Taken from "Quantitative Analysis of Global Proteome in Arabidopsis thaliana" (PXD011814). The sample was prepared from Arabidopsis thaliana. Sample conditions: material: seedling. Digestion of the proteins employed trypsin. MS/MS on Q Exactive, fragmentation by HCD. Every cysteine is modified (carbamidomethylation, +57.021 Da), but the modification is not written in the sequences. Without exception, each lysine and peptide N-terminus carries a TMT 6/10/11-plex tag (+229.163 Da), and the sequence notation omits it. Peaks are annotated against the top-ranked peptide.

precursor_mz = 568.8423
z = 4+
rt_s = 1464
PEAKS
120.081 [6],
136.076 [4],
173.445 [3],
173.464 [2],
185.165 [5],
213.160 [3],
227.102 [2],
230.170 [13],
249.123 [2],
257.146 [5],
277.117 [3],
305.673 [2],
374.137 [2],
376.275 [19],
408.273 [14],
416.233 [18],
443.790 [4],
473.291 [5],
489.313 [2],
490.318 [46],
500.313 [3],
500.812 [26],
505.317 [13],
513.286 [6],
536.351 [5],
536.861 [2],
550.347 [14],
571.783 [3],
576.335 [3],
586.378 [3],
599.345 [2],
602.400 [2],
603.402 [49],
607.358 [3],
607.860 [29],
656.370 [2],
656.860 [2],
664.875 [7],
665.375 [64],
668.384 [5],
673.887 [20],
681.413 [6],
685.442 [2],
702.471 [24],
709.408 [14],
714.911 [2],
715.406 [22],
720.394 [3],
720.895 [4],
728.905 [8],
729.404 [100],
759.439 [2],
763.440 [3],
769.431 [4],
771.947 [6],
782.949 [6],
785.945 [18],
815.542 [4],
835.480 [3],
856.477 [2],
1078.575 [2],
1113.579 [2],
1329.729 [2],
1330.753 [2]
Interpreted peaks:
376.275: y1 +K
490.318: y2 +N
603.402: y3 +L
702.471: y4 +V
815.542: b3 +LKD
408.273: b3++
443.790: b4++ +A
500.812: b5++ +N
550.347: b6++ +V
607.860: b7++ +D
1329.729: b8 +D
665.375: b8++
729.404: b9++ +Q
785.945: b10++ +I
835.480: b11++ +V
473.291: y2-NH3
586.378: y3-NH3
685.442: y4-NH3
599.345: b7-NH3++
656.370: b8-H2O++
656.860: b8-NH3++
720.394: b9-H2O++
720.895: b9-NH3++
185.165: internal IV-CO
213.160: internal IV
230.170: intact tag
Peptide call: LKDANVDDQIVLNK [99%]
Modifications: only the fixed ones; Elemental formula: C92[13C]12H177N22[15N]3O30; Explained intensity: 69%; Cleavages seen: 11 of 13; Precursor neutral mass: 2271.340 Da; Order not fixed by the main ion series: L1-D3